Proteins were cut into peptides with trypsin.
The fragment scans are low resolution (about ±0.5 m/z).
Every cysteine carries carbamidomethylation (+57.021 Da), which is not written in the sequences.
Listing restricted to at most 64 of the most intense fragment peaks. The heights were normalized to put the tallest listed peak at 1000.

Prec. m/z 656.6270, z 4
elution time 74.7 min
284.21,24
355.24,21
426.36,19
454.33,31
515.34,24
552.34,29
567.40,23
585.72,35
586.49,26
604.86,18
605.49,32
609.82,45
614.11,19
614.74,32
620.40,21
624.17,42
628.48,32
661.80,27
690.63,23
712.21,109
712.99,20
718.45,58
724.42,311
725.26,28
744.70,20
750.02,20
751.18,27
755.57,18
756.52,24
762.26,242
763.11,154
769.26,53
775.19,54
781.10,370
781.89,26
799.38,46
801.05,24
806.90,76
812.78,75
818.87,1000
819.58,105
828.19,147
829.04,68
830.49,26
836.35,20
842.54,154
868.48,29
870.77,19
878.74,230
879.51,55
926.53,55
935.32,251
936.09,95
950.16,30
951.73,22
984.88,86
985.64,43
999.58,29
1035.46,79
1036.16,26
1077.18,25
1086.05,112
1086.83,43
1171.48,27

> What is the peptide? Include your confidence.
{"VALGITTVLTMTTINTHLRETLPK": "high, 99%"}

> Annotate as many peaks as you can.
284.21 is b3, 454.33 is b5, 712.21 is y12^2, 724.42 is y19^3, 781.10 is y21^3, 818.87 is y22^3 or y14-H2O^2, 828.19 is y14^2, 842.54 is y23^3, 868.48 is b9, 878.74 is y15^2, 935.32 is y16^2, 984.88 is y17^2, 1086.05 is y19^2

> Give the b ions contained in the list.
b3, b5 and b9.

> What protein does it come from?
Gamma-aminobutyric acid receptor subunit beta-2 (Gabrb2, P63137, Mus musculus), residues 275 to 298 (not unique: other genes encoding it, 4).

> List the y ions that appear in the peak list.
y12, y14, y15, y16, y17, y19, y21 and y23.